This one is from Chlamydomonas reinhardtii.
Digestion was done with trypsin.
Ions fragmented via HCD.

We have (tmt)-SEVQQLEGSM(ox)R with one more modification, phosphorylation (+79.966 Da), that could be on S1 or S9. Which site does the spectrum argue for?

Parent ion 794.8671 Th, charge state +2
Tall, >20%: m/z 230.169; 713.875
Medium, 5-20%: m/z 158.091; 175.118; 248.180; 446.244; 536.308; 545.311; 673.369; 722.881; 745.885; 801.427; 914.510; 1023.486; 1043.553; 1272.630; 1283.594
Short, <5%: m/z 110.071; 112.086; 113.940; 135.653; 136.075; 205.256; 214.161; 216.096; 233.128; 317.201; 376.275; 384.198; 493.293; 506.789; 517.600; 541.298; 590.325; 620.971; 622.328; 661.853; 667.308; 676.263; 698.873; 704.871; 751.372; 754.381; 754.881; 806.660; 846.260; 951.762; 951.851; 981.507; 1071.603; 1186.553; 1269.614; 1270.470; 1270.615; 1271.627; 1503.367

b3 at 545.311, b6 at 914.510 and b7 at 1043.553: consistent with S9, not with S1. Assigned site S9: (tmt)-SEVQQLEGS(ph)M(ox)R.

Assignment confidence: very high
Assignments:
mz,ion
112.086,immonium R-NH3
158.091,y1-NH3
175.118,y1
230.169,intact tag
317.201,b1
446.244,b2
545.311,b3
673.369,b4
801.427,b5
914.510,b6
1043.553,b7